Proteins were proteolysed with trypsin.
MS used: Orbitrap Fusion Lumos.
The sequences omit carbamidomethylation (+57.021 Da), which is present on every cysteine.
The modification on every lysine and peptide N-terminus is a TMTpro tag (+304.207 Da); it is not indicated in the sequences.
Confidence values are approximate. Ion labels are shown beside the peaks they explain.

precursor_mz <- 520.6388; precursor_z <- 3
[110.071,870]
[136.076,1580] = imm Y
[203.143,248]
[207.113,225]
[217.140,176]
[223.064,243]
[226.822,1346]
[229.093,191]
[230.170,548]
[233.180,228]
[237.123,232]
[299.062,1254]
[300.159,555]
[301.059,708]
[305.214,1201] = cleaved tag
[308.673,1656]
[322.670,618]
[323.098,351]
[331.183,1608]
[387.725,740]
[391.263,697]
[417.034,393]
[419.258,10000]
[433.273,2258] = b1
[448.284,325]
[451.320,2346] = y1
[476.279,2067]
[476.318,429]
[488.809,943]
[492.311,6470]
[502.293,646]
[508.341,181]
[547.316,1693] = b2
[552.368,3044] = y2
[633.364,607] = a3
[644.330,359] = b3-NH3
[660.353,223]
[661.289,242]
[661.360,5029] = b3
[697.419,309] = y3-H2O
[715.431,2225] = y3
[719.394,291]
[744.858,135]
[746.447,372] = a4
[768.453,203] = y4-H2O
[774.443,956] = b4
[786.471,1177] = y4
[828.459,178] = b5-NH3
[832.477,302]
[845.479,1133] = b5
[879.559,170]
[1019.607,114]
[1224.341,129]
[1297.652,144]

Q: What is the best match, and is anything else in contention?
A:
  QNNLAYTK, probability 0.99